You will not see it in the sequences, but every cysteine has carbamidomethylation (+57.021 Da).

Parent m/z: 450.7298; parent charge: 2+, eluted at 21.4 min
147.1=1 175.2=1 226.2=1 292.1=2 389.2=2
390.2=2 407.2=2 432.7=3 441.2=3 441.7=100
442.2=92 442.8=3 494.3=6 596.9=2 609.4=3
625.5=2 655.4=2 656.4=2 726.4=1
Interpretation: QYDPIHK - probable, 95%
Modified residues: none | Calculated monoisotopic mass: 899.4501 Da | Mass error: -5.6 ppm | Backbone bonds with an ion: 3 of 6 | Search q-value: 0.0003 | Protein: ATP synthase subunit beta (AB1Y20_021215, A0AB34JI36) | Measured neutral mass: 899.445 Da
Fragment matches:
p-H2O++ 441.7
y4+ 494.3
y5+ 609.4
b3-NH3+ 390.2
b3-H2O+ 389.2
y1+ 147.1

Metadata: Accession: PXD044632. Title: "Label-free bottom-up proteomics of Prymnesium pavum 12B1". Sample origin: Prymnesium parvum. Sample conditions: strain: 12B1; material: lyophilized cell pellet; extract: tryptic peptides (urea/SDS lysate). Protein cleavage by trypsin. Spectra were acquired by CID fragmentation; the instrument was Orbitrap Fusion. Fragment m/z values are accurate only to about 0.5.